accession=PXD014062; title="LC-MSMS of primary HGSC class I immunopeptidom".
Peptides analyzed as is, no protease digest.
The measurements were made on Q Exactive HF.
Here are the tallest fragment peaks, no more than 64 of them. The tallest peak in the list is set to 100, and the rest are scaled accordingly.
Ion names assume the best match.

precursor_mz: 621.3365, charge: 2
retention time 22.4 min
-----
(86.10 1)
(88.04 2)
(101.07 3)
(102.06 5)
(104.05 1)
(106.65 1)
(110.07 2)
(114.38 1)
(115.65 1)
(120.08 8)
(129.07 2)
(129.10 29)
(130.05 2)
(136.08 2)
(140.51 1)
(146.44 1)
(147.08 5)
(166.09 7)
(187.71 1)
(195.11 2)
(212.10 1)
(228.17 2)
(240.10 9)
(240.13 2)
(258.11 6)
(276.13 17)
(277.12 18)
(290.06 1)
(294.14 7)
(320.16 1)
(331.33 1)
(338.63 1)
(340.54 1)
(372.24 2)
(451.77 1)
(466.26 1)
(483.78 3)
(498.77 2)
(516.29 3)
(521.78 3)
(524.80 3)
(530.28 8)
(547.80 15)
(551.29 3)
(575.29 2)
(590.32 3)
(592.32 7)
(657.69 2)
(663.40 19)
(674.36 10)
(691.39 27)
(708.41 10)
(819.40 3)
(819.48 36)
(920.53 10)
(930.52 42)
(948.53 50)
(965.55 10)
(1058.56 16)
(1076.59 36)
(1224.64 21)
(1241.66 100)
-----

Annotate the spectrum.
y1 +F 166.09, y2 +Q 294.14, y4 +KE 551.29, b3 +KSR 372.24, b5 +GY 592.32, b6 +V 691.39, b7 +K 819.48, b8 +E 948.53, b9 +Q 1076.59, y2-H2O 276.13, y2-NH3 277.12, b5-NH3 575.29, b6-NH3 674.36, b8-H2O 930.52, b9-NH3²⁺ 530.28, a6 663.40, a8 920.53, precursor 1241.66, internal VK 228.17, internal EQ-H2O 240.10, internal EQ 258.11, internal GYV 320.16, Imm-Q 101.07, Imm-E 102.06, Imm-F 120.08, Imm-Y 136.08

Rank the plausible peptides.
KSRGYVKEQF
Reliability: 99%

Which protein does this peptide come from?
Small ribosomal subunit protein eS10 (RPS10, P46783), residues 53 to 62.

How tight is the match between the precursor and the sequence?
Compared with the calculated m/z (621.3355), the error amounts to +1.6 ppm.

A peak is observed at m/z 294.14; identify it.
m/z 294.14, ion y2, the last 2 residues (QF), charge 1+.